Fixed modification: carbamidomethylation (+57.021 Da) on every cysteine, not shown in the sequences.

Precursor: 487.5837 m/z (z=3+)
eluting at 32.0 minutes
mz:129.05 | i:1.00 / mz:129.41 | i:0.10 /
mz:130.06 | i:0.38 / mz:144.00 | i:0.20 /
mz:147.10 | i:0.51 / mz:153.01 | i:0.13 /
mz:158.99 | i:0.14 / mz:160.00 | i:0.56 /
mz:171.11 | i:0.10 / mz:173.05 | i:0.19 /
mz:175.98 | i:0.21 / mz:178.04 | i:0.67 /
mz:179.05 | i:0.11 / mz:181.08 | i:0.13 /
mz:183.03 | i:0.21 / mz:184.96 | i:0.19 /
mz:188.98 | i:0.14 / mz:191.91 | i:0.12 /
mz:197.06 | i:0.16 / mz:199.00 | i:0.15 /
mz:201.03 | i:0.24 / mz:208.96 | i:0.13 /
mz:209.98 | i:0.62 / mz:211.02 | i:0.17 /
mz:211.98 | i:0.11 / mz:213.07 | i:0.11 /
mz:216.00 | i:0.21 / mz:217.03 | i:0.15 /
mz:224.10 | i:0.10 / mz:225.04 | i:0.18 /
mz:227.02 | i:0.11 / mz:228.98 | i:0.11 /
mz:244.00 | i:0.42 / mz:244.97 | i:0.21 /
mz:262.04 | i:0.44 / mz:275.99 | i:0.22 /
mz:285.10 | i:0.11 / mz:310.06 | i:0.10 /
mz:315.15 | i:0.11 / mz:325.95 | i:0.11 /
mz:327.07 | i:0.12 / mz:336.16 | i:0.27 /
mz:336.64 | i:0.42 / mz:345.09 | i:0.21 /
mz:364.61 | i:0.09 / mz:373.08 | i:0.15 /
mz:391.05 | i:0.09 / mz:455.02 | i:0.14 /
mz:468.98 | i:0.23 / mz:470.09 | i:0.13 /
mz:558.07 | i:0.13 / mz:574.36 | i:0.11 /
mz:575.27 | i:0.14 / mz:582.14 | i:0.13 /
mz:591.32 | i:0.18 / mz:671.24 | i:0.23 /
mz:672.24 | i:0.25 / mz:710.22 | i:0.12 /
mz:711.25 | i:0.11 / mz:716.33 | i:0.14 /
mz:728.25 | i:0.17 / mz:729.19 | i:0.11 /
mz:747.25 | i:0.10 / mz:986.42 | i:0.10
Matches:
1. KLSQEFHSLEDK: 0.99
Modified residues: none
Chemical formula: C64H101N17O22
Calculated monoisotopic mass: 1459.7307 Da
Matched intensity: 20%
Backbone bonds with an ion: 5 of 11
Neutral mass: 1459.729 Da
Peptide ends: one end was not made by the enzyme
What each peak is: y1 = 147.10 | y2 = 262.04 | y3 = 391.05 | y5 = 591.32 | y6 = 728.25 | y6++ = 364.61 | y1-H2O = 129.05 | b2-H2O = 224.10

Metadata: The proteins had been digested by trypsin. The experiment used HCD for fragmentation. MS2 resolution: low (0.5 m/z tolerance).